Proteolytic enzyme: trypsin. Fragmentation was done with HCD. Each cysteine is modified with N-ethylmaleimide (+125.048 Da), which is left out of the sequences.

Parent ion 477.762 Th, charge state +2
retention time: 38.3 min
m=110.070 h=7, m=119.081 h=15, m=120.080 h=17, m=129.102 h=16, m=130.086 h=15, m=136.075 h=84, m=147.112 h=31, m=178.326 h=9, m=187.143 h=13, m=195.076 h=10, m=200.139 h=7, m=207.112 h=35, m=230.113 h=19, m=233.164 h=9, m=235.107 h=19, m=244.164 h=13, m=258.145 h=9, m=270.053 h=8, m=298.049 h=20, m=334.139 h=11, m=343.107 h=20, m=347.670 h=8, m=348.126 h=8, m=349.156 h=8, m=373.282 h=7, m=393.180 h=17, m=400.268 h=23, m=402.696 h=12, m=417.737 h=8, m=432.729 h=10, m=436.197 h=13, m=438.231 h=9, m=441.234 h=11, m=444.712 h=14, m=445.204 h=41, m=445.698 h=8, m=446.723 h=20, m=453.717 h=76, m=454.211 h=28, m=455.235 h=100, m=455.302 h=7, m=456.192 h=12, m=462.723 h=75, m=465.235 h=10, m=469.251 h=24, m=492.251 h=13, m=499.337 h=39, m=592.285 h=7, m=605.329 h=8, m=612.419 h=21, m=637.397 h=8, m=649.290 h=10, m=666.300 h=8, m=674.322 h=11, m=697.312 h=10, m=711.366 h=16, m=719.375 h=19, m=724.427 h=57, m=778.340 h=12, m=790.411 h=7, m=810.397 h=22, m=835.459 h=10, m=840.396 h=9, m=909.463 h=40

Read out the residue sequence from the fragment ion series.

Precursor neutral mass is 953.509 Da (m/z 477.762, charge state 2+).

The y-ion series, read from the C-terminus, with a start of 19.018 (water plus a proton):
y1 147.112: +128.094 = K
y2 244.164: +97.052 = P
y3 400.268: +156.104 = R
y4 499.337: +99.069 = V
y5 612.419: +113.082 = L/I
Whole peptide (MH+) minus the last y ion: 342.10 = possibly C(+125.05) + N

Take a proton (1.007) as the start and read the b series from the N-terminus:
b2 343.107: +342.100 = possibly C(+125.05) + N
b3 456.192: +113.085 = L/I
b5 711.366: +255.174 = possibly R + V
Last b ion to MH+ minus water: 225.14 = possibly K + P

Partial sequence: <342.100>LVRPK. Read L as L or I.

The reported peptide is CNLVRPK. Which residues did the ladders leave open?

The gap of 342.100 is C(nem)N, calculated 342.100.
The peptide's calculated mass is 953.512 Da.

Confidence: secure, 98%
Annotation: 129.10 (y1-H2O) | 130.09 (y1-NH3) | 147.11 (y1) | 244.16 (y2) | 343.11 (b2) | 347.67 (b5-NH3²⁺) | 400.27 (y3) | 456.19 (b3) | 469.25 (parent-NH3²⁺) | 499.34 (y4) | 612.42 (y5) | 711.37 (b5) | 790.41 (b6-H2O)